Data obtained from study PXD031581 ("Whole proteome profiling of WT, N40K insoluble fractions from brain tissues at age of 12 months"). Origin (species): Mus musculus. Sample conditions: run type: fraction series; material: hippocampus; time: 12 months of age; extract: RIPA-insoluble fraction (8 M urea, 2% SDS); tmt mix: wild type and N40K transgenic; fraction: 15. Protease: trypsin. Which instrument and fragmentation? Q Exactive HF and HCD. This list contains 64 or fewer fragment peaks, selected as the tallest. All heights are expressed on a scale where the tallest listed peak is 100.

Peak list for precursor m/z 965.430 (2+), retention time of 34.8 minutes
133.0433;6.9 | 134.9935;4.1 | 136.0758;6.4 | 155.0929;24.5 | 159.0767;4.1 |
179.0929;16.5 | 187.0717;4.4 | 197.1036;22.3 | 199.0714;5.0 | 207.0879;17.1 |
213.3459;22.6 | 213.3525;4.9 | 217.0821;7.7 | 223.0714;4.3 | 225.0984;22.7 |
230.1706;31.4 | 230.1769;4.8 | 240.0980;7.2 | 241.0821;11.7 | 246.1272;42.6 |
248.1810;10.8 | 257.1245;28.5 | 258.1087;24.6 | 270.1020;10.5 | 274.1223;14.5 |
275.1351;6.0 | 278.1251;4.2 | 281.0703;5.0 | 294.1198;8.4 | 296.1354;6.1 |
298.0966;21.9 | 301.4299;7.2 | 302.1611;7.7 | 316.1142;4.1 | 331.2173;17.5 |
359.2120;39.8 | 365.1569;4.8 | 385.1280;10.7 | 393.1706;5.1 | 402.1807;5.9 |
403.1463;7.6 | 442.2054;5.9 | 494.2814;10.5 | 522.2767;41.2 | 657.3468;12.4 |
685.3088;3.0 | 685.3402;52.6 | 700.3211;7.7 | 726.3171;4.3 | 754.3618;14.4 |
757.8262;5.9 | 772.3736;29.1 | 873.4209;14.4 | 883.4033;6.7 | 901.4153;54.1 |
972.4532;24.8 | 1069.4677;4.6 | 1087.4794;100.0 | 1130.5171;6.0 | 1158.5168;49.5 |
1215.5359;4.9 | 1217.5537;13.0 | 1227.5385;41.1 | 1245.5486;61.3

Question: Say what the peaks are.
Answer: 275.1351 (y2), 685.3088 (y5), 359.2120 (b1), 522.2767 (b2), 685.3402 (b3), 772.3736 (b4), 901.4153 (b5), 972.4532 (b6), 1087.4794 (b7), 1158.5168 (b8), 1245.5486 (b9), 257.1245 (y2-H2O), 258.1087 (y2-NH3), 754.3618 (b4-H2O), 883.4033 (b5-H2O), 1069.4677 (b7-H2O), 1227.5385 (b9-H2O), 331.2173 (a1), 494.2814 (a2), 657.3468 (a3), 873.4209 (a5), 1130.5171 (a8), 1217.5537 (a9), 159.0767 (AS internal), 187.0717 (AD internal), 197.1036 (SH-CO internal), 199.0714 (SE-H2O internal), 207.0879 (SH-H2O internal), 217.0821 (SE internal), 225.0984 (SH internal), 246.1272 (C(+57.02)I-CO internal), 270.1020 (HC(+57.02)-CO internal), 274.1223 (C(+57.02)I internal), 278.1251 (ASH-H2O internal), 296.1354 (ASH internal), 298.0966 (HC(+57.02) internal), 316.1142 (EAD internal), 385.1280 (SHC(+57.02) internal), 402.1807 (C(+57.02)IQ internal), 403.1463 (SEAD internal), 133.0433 (immonium C(cam)), 136.0758 (immonium Y), 230.1706 (whole tag)

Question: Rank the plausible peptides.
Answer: (+229.16)-EYYSEADASHC(+57.02)IQQ 0.99